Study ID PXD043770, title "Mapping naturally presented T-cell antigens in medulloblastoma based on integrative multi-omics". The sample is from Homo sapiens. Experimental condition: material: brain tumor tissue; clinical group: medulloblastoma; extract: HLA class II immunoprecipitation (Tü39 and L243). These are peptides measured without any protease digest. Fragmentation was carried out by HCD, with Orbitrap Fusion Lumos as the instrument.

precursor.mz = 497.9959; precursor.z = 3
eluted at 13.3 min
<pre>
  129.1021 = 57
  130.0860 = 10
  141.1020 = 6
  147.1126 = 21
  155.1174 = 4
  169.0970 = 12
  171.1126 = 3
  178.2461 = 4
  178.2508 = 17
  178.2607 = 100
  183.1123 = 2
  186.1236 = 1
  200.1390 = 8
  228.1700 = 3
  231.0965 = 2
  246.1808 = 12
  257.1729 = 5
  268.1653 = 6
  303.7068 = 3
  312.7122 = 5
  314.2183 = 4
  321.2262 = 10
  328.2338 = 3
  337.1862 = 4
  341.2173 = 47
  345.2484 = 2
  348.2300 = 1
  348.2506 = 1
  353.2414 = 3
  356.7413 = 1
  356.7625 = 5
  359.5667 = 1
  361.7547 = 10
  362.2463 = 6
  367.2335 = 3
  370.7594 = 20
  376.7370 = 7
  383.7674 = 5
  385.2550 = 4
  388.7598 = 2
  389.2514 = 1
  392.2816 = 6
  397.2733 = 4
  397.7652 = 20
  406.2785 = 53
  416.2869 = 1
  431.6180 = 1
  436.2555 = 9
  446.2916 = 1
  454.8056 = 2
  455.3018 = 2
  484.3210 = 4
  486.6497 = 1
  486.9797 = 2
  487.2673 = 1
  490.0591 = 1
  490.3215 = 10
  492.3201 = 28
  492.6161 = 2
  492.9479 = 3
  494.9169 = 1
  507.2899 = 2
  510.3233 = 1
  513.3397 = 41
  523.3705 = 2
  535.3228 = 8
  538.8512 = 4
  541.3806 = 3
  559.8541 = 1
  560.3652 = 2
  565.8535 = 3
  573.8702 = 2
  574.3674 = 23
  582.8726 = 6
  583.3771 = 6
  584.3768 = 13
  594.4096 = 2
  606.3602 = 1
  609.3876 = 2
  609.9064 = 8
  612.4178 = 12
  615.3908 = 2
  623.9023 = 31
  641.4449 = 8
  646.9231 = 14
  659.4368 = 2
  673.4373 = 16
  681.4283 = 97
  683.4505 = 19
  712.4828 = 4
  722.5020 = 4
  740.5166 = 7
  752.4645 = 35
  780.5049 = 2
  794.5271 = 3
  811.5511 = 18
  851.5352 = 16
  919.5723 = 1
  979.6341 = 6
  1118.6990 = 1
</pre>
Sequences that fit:
#1 KAKGKKVAPAPAVVK, probability 99%
Molecular formula: C69H126N20O16
Theoretical neutral mass: 1490.9661 Da
Bonds covered: 12 of 14
Protein: Large ribosomal subunit protein eL8 (RPL7A, P62424)
Taxon: Homo sapiens
Peaks accounted for:
147.1126	y(1)
246.1808	y(2)
345.2484	y(3)
416.2869	y(4)
513.3397	y(5)
257.1729	y(5)²⁺
584.3768	y(6)
681.4283	y(7)
341.2173	y(7)²⁺
752.4645	y(8)
376.7370	y(8)²⁺
851.5352	y(9)
582.8726	y(12)²⁺
646.9231	y(13)²⁺
431.6180	y(13)³⁺
200.1390	b(2)
328.2338	b(3)
385.2550	b(4)
641.4449	b(6)
321.2262	b(6)²⁺
740.5166	b(7)
370.7594	b(7)²⁺
811.5511	b(8)
406.2785	b(8)²⁺
454.8056	b(9)²⁺
979.6341	b(10)
490.3215	b(10)²⁺
538.8512	b(11)²⁺
574.3674	b(12)²⁺
623.9023	b(13)²⁺
673.4373	b(14)²⁺
129.1021	y(1)-H2O
130.0860	y(1)-NH3
228.1700	y(2)-H2O
183.1123	b(2)-NH3
312.7122	b(6)-NH3²⁺
722.5020	b(7)-H2O
361.7547	b(7)-H2O²⁺
362.2463	b(7)-NH3²⁺
794.5271	b(8)-NH3
397.2733	b(8)-H2O²⁺
397.7652	b(8)-NH3²⁺
446.2916	b(9)-NH3²⁺
565.8535	b(12)-NH3²⁺
615.3908	b(13)-NH3²⁺
492.3201	parent-NH3³⁺
141.1020	int AP-CO
169.0970	int AP
171.1126	int VA
186.1236	int KG
268.1653	int VAP
314.2183	int KGK
337.1862	int APAP
367.2335	int PAVV
436.2555	int PAPAV
535.3228	int PAPAVV
583.3771	y(12)²⁺ isotope